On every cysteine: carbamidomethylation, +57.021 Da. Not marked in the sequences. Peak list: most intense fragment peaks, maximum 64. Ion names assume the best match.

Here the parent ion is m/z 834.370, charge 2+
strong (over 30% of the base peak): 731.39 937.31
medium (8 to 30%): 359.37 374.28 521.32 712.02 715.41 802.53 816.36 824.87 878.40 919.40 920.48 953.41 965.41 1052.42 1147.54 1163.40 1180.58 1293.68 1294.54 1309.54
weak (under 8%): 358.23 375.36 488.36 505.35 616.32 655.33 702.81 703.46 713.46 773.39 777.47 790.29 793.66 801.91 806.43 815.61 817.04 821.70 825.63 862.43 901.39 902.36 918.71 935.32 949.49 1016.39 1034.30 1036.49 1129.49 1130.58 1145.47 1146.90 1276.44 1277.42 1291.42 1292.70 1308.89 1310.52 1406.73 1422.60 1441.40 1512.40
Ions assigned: 374.28 y3 +M[Oxidation]AH, 521.32 y4 +F, 731.39 y6 +PI, 878.40 y7 +M[Oxidation], 965.41 y8 +S, 1052.42 y9 +S, 1180.58 y10 +Q, 1309.54 y11 +E, 655.33 y11^2+, 1422.60 y12 +I, 712.02 y12^2+, 777.47 y13^2+ +M, 359.37 b3 +NMI, 488.36 b4 +E, 790.29 b7 +QSS, 937.31 b8 +M[Oxidation], 1147.54 b10 +PI, 1294.54 b11 +F, 1163.40 y10-NH3, 773.39 b7-NH3, 919.40 b8-H2O, 1016.39 b9-H2O, 1129.49 b10-H2O, 1130.58 b10-NH3, 375.36 y3 isotope, 1310.52 y11 isotope
Best hit: NMIEQSSM[Oxidation]PIFM[Oxidation]AH (0.98)
Molecular formula: C70H110N18O23S3
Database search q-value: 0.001
Species: Rhizobium johnstonii
Neutral mass: 1666.725 Da

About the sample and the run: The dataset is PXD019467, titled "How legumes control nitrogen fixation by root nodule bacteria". The sample is from Rhizobium johnstonii 3841. Sample details: strain: 3841; material: bacterial cells (nodule bacteroids mixed with free-living cells); mix: unlabelled pea nodule bacteroids vs 15N-labelled free-living cells (AMS with succinate). Proteins were cut into peptides with trypsin. For these measurements the instrument was LTQ Orbitrap and fragmentation was done by CID. MS2 resolution: low (0.5 m/z tolerance).